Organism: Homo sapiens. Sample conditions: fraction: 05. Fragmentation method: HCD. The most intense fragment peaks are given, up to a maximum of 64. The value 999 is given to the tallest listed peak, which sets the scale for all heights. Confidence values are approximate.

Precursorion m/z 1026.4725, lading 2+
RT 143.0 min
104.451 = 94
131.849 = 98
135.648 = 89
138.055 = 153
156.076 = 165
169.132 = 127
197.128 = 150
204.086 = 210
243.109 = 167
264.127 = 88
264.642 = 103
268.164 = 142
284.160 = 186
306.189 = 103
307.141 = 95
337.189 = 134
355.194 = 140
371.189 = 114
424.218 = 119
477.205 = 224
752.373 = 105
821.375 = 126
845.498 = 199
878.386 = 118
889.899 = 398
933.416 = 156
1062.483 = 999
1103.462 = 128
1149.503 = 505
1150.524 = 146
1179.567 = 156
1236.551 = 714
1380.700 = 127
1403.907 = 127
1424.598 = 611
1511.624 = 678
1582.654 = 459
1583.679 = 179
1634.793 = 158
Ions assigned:
  156.076 y1 +H
  243.109 y2 +S
  477.205 y4 +SF
  821.375 y8
  878.386 y9 +G
  1062.483 y11 +PS
  1149.503 y12 +S
  1236.551 y13 +S
  1424.598 y15 +GM
  1511.624 y16 +S
  1582.654 y17 +A
  889.899 y19++ +PV
  933.416 y20++ +S
  371.189 b4
  169.132 int. PV-CO
  197.128 int. PV
  268.164 int. PVA
  284.160 int. SPV
  355.194 int. SPVA
Candidates, best first:
* VSSPVASGMSSPSGGSTVSFSH (confidence 0.99)
Monoisotopic mass: 2050.9266 Da | Mass error: +1.9 ppm | Cleavages seen: 14 of 21 | Protein: Tensin-1 (TNS1, Q9HBL0) | Protein positions: 1515-1536 | Protein's organism: Homo sapiens